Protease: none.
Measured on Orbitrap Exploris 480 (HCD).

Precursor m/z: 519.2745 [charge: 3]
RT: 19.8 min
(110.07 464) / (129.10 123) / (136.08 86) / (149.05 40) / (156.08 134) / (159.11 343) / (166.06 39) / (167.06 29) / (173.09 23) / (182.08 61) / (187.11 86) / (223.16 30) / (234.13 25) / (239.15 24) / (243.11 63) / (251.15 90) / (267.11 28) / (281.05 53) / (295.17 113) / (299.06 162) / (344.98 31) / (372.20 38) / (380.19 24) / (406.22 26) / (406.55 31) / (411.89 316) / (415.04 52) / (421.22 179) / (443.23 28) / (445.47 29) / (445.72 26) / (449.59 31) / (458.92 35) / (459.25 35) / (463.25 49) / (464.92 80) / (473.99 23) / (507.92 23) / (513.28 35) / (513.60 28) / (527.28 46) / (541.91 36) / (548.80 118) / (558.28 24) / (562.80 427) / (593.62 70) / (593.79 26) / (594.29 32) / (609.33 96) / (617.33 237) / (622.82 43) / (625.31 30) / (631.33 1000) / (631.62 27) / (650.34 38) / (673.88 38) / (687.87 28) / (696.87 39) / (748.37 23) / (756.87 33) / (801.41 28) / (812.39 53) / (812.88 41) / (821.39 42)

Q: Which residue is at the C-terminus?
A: Tyrosine [Y].

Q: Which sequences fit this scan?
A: TRNPQTARQAHLY 99%

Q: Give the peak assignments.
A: 110.07 (Imm-H); 136.08 (Imm-Y); 173.09 (internal TA); 182.08 (y1); 223.16 (internal HL-CO); 251.15 (internal HL); 295.17 (y2); 372.20 (b3); 421.22 (y7-NH3(2+)); 463.25 (b8(2+)); 513.28 (p-H2O(3+)); 513.60 (p-NH3(3+)); 527.28 (b9(2+)); 562.80 (b10(2+)); 622.82 (b11-NH3(2+)); 687.87 (b12(2+))

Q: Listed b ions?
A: b3, b8, b9, b10 and b12.

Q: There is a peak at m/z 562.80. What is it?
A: m/z 562.80 represents b10(2+), namely the first 10 residues (TRNPQTARQA), charge 2+.

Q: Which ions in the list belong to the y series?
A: y1 and y2.

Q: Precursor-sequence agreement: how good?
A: Taking 519.2745 as the calculated m/z, the error equals +0.1 ppm.